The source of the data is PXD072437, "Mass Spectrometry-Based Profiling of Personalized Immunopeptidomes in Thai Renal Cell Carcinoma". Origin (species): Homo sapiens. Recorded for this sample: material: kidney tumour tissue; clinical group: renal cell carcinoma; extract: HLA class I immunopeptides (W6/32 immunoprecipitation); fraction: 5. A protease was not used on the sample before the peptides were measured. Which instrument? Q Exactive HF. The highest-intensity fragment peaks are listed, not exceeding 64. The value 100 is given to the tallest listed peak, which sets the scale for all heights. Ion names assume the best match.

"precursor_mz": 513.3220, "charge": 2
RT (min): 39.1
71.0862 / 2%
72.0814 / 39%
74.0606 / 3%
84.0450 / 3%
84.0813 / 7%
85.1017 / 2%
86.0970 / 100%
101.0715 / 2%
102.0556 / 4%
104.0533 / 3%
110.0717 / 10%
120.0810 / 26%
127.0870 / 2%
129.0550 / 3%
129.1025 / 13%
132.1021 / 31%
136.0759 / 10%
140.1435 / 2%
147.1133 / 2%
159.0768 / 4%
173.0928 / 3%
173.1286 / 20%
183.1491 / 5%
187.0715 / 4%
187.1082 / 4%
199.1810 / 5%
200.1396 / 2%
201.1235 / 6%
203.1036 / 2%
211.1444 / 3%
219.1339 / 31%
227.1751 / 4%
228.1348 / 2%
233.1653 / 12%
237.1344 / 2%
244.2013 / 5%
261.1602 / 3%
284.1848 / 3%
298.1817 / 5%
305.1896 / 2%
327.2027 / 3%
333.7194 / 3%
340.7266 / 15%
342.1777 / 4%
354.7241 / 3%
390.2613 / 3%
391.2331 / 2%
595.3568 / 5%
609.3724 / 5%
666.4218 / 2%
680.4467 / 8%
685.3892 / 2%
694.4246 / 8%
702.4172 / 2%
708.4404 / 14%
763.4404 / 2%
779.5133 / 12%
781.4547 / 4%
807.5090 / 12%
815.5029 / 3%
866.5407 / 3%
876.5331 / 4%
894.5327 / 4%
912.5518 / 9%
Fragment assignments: 132.1021 = y_1, 219.1339 = y_2, 702.4172 = y_6, 815.5029 = y_7, 912.5518 = y_8, 211.1444 = b_2, 609.3724 = b_5, 305.1896 = b_5^2, 708.4404 = b_6, 354.7241 = b_6^2, 807.5090 = b_7, 201.1235 = y_2-18, 685.3892 = y_6-17, 876.5331 = b_8-18, 183.1491 = a_2, 680.4467 = a_6, 779.5133 = a_7, 187.1082 = VS internal, 595.3568 = PLREV internal, 694.4246 = PLREVV internal, 72.0814 = immonium V, 84.0450 = immonium E-18, 86.0970 = immonium L/I, 102.0556 = immonium E
Best match: LPLREVVSI (99%)
Modifications: none
Backbone bonds with an ion: 7 of 8
Taxon: Homo sapiens
Stretches of unproven order: R4-E5